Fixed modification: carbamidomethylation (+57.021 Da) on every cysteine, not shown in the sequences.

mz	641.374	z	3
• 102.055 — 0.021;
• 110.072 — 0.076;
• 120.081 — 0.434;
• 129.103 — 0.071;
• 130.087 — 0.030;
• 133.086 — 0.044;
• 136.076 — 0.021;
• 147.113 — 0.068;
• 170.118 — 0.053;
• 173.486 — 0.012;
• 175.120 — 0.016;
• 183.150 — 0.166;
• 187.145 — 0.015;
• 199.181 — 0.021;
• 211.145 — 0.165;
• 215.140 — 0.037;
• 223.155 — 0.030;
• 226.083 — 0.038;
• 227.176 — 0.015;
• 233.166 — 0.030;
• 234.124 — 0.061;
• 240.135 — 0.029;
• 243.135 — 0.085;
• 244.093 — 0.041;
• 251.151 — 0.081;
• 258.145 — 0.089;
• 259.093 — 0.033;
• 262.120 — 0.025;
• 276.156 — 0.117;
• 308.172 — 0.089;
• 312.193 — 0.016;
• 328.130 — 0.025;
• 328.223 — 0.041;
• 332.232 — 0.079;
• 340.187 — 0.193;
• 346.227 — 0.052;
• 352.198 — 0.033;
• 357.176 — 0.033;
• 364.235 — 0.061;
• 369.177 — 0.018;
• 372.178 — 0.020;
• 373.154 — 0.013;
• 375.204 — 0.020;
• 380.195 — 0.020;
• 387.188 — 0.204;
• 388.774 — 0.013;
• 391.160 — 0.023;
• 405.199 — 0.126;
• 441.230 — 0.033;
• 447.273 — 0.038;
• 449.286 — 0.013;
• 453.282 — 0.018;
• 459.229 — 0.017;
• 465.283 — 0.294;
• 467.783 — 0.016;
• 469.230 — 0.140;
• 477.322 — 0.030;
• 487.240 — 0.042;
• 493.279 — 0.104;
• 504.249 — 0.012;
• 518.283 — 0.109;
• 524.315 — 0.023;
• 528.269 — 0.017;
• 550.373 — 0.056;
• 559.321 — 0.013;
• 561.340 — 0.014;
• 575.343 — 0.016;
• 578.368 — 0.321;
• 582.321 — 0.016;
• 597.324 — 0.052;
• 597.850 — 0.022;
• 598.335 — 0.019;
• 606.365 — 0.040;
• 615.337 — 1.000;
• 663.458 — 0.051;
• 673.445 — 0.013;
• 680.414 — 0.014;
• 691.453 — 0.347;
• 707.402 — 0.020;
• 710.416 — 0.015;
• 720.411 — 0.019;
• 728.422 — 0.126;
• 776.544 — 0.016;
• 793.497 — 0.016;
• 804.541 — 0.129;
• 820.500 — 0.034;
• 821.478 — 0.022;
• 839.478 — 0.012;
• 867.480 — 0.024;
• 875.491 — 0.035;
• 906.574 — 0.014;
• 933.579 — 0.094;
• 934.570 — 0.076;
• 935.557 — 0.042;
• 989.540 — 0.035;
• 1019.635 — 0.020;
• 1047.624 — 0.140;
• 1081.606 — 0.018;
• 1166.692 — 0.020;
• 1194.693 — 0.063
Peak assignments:
147.11 y1
276.16 y2
405.20 y3
518.28 y4
615.34 y5
308.17 y5^2
728.42 y6
875.49 y7
989.54 y8
328.22 b2
465.28 b3
578.37 b4
691.45 b5
346.23 b5^2
804.54 b6
933.58 b7
1047.62 b8
524.32 b8^2
1194.69 b9
597.85 b9^2
129.10 y1-H2O
130.09 y1-NH3
258.15 y2-H2O
387.19 y3-H2O
597.32 y5-H2O
710.42 y6-H2O
720.41 y12-H2O^2
447.27 b3-H2O
561.34 b4-NH3
673.45 b5-H2O
550.37 a4
663.46 a5
776.54 a6
1019.64 a8
1166.69 a9
183.15 int. IP-CO
199.18 int. LI-CO
211.15 int. IP
215.14 int. IE-CO
223.16 int. HL-CO
226.08 int. EN-H2O
227.18 int. LI
234.12 int. NF-CO
243.14 int. IE
244.09 int. EN
251.15 int. HL
259.09 int. EE
262.12 int. NF
340.19 int. PLE
352.20 int. K[hydroxyisobutyryl]H
357.18 int. IEN
364.24 int. HLI
372.18 int. LEE
373.15 int. ENF-H2O
375.20 int. NFI
391.16 int. ENF
469.23 int. PLEE
477.32 int. HLII
504.25 int. IENF
102.06 immonium E
110.07 immonium H
120.08 immonium F
Assignment: LK[hydroxyisobutyryl]HLIIENFIPLEEK
Probability correct: 90%
Other candidates: none
Explained intensity: 85%
Backbone bonds with an ion: 13 of 14
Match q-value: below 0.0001
Protein match: Kinesin-like protein KIF3B (Kif3b, Q61771)

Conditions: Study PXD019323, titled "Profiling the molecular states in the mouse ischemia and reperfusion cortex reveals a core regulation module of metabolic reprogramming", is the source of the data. Biological source: Mus musculus. Protein cleavage by trypsin. The spectra come from Q Exactive Plus, and fragmentation was by HCD.